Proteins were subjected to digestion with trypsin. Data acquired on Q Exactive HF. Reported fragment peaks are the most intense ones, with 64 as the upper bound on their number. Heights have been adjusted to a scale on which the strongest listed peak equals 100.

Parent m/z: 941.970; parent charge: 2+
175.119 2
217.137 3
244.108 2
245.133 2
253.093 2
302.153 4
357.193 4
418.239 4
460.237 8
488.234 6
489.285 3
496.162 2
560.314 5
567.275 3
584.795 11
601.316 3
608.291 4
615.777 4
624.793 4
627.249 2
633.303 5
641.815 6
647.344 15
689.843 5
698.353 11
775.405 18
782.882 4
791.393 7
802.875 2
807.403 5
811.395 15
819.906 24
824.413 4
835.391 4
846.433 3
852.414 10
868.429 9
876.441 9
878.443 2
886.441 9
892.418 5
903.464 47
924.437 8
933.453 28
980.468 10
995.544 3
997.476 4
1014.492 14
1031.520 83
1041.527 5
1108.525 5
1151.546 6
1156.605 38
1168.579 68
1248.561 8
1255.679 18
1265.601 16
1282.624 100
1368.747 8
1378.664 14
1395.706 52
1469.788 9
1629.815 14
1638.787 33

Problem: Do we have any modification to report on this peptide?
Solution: No, nothing to report.

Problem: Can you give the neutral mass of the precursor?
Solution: The calculation (m/z − 1.00728) × 2 returns 1881.925 Da.

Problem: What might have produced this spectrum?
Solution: MIGWLNHQQQSAATAAR
Estimated probability: 99%

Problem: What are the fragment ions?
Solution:
m/z 175.119: y1
m/z 418.239: y4
m/z 560.314: y6
m/z 647.344: y7
m/z 775.405: y8
m/z 903.464: y9
m/z 1031.520: y10
m/z 1168.579: y11
m/z 584.795: y11++
m/z 1282.624: y12
m/z 641.815: y12++
m/z 1395.706: y13
m/z 698.353: y13++
m/z 791.393: y14++
m/z 1638.787: y15
m/z 819.906: y15++
m/z 876.441: y16++
m/z 245.133: b2
m/z 302.153: b3
m/z 488.234: b4
m/z 601.316: b5
m/z 852.414: b7
m/z 980.468: b8
m/z 1108.525: b9
m/z 886.441: y9-NH3
m/z 1014.492: y10-NH3
m/z 1151.546: y11-NH3
m/z 1265.601: y12-NH3
m/z 633.303: y12-NH3++
m/z 1378.664: y13-NH3
m/z 689.843: y13-NH3++
m/z 782.882: y14-NH3++
m/z 811.395: y15-NH3++
m/z 835.391: b7-NH3
m/z 217.137: a2
m/z 460.237: a4
m/z 933.453: p-NH3++
m/z 244.108: GW internal
m/z 357.193: IGW internal

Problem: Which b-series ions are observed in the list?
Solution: b2, b3, b4, b5, b7, b8 and b9.

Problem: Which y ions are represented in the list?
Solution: y1, y4, y6, y7, y8, y9, y10, y11, y12, y13, y14, y15 and y16.

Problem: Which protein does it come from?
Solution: 2-isopropylmalate synthase (PPAR00522_LOCUS18002, A0A7S0VD69, Polytomella parva), residues 584 to 600.

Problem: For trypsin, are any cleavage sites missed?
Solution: No, none.